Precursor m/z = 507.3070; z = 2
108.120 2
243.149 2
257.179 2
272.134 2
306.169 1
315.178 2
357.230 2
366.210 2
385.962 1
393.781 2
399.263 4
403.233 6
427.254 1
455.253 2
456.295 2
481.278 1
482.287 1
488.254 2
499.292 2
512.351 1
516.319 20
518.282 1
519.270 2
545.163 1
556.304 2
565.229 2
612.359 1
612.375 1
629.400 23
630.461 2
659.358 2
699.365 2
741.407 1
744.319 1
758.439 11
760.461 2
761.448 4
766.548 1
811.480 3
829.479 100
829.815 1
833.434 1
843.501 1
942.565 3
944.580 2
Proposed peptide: AIAELLVER
Estimated confidence: 0.99
Modified residues: none; Chemical formula: C45H80N12O14; Error: +7.6 ppm; Intensity explained: 74%; Neutral mass: 1012.599 Da; Residues the ladder does not order: V7-R9
Matched peaks: y3+ = 403.233, y4+ = 516.319, y5+ = 629.400, y6+ = 758.439, y7+ = 829.479, y8+ = 942.565, y4-NH3+ = 499.292, y5-NH3+ = 612.375, y6-NH3+ = 741.407, y7-H2O+ = 811.480, internal IAEL = 427.254

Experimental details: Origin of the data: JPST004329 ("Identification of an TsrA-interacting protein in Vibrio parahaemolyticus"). Sample conditions: organism: Vibrio parahaemolyticus; strain: RIMD2210633. The proteins underwent trypsin digestion.